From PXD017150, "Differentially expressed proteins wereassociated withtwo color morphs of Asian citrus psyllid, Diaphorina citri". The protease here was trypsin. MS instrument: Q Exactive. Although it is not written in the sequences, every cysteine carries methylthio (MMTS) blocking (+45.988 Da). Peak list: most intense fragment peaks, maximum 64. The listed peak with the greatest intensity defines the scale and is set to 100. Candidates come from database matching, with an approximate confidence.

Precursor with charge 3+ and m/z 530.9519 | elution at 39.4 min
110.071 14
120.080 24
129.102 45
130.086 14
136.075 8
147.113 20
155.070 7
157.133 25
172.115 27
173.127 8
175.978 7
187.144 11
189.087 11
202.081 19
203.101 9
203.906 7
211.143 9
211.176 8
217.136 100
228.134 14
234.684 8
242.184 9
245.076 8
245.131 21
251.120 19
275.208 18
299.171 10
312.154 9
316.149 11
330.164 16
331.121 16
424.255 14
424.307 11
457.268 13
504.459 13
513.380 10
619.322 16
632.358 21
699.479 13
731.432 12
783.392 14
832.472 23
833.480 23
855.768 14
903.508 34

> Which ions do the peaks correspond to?
y1 = 147.113, y2 = 275.208, y5 = 632.358, y6 = 731.432, y7 = 832.472, y8 = 903.508, b2 = 245.131, y1-H2O = 129.102, y1-NH3 = 130.086, a2 = 217.136, internal SEL-H2O = 312.154, internal TVD = 316.149, internal SEL = 330.164, y7 M+1 = 833.480

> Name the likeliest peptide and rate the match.
1. MLNSELATVDELKK (99%)

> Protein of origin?
Probable pyruvate dehydrogenase E1 component subunit alpha, mitochondrial (LOC103511856, A0A3Q0IYK2), residues 182 to 195.

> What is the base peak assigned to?
At m/z 217.136 the ion is a2, which denotes the first 2 residues (ML), charge 1+, minus CO.

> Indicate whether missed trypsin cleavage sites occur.
The missed-cleavage count is 1, with no cut after K13.